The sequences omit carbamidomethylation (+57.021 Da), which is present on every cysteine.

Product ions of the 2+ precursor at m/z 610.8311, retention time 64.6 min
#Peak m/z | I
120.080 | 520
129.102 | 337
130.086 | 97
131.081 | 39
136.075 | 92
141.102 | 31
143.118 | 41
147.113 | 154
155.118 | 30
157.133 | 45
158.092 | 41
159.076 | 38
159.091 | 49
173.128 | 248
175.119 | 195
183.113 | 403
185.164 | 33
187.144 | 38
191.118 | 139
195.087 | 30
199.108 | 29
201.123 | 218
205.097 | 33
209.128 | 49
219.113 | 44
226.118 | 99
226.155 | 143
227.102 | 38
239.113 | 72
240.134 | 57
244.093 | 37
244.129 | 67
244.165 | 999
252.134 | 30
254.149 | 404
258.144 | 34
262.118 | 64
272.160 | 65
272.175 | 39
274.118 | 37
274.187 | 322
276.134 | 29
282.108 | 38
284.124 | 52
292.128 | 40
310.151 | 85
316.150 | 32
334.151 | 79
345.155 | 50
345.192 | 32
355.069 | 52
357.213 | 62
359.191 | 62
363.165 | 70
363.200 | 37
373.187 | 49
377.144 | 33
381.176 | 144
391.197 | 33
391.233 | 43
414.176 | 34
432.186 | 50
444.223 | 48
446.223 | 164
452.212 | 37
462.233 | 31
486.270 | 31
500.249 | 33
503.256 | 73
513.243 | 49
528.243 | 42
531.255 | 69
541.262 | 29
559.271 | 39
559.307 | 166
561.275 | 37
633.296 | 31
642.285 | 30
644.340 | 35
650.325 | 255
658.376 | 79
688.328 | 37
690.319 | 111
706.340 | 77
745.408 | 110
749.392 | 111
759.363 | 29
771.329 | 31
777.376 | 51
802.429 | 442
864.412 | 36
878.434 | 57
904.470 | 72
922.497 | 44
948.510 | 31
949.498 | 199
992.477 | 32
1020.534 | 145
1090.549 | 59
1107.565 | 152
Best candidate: ISAFGSVLSDPK
Confidence: 99%
Mods: none | Chemical formula: C55H89N13O18 | Monoisotopic mass: 1219.6449 Da | Explained intensity: 62% | Protein match: Dihydropyrimidine dehydrogenase [NADP(+)] (DPYD, Q12882) | Taxon: Homo sapiens | Measured neutral mass: 1219.648 Da | Order not shown by the fragments: none
Peak annotations: 120.080 -> immonium F; 129.102 -> y1-H2O; 130.086 -> y1-NH3; 131.081 -> internal-SA-CO; 147.113 -> y1; 159.076 -> internal-SA; 173.128 -> a2; 183.113 -> b2-H2O; 191.118 -> internal-AF-CO; 201.123 -> b2; 205.097 -> internal-FG; 219.113 -> internal-AF; 226.118 -> internal-GSV-H2O; 226.155 -> y2-H2O; 244.129 -> internal-GSV; 244.165 -> y2; 254.149 -> b3-H2O; 272.160 -> b3; 274.118 -> internal-FGS-H2O; 276.134 -> internal-AFG; 292.128 -> internal-FGS; 316.150 -> internal-LSD; 357.213 -> internal-GSVL; 359.191 -> y3; 363.165 -> internal-SAFG; 391.197 -> internal-FGSV; 446.223 -> y4; 559.307 -> y5; 644.340 -> b7-H2O; 658.376 -> y6; 745.408 -> y7; 802.429 -> y8; 949.498 -> y9; 1020.534 -> y10; 1090.549 -> y11-NH3; 1107.565 -> y11

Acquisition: The sample was taken from Homo sapiens. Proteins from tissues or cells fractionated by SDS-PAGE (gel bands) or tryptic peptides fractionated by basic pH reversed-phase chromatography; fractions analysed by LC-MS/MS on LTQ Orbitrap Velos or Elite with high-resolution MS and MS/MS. Sample conditions: clinical group: histologically normal; time: fetal; material: liver; extract: basic reversed-phase peptide fractionation; method: basic reversed-phase fractionation, LTQ Orbitrap Elite; fraction: 25. MS2 fragmentation method: HCD.